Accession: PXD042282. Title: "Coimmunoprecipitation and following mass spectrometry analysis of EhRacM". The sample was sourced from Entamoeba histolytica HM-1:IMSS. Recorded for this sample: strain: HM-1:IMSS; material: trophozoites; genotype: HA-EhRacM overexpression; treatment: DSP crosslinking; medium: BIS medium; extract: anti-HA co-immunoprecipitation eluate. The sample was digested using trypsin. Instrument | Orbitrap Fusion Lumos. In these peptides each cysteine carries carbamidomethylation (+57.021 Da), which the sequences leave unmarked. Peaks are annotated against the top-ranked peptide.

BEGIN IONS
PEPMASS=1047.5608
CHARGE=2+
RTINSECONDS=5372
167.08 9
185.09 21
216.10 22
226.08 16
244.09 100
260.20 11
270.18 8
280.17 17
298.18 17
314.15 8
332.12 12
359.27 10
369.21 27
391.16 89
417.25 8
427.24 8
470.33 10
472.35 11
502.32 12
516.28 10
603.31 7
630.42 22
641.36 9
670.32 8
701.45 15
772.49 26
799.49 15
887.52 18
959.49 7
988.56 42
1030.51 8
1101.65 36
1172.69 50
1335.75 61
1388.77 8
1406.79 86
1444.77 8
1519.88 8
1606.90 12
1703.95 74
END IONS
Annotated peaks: 260.20 y2, 359.27 y3, 472.35 y4, 630.42 y6, 701.45 y7, 772.49 y8, 887.52 y9, 988.56 y10, 1101.65 y11, 1172.69 y12, 1335.75 y13, 1406.79 y14, 1519.88 y15, 1606.90 y16, 1703.95 y17, 244.09 b2, 391.16 b3, 1388.77 y14-18, 226.08 b2-18, 670.32 b6-18, 216.10 a2, 167.08 PS-18 internal, 185.09 PS internal, 280.17 PSI-18 internal, 298.18 PSI internal, 369.21 PSIA internal, 603.31 PSIAYA internal
Shortlist:
1. NEFPSIAYALTDAAGTLVIK - 99%
Molecular formula: C96H152N22O30
Theoretical neutral mass: 2093.1045 Da
Matched intensity: 87%
Cleavages seen: 16 of 19
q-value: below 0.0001
From protein: Elongator complex protein 2 (EHI_111020, C4M5I3)
Position in protein: 141-160
Species: Entamoeba histolytica
Stretches of unproven order: N1-E2, G15-T16, I19-K20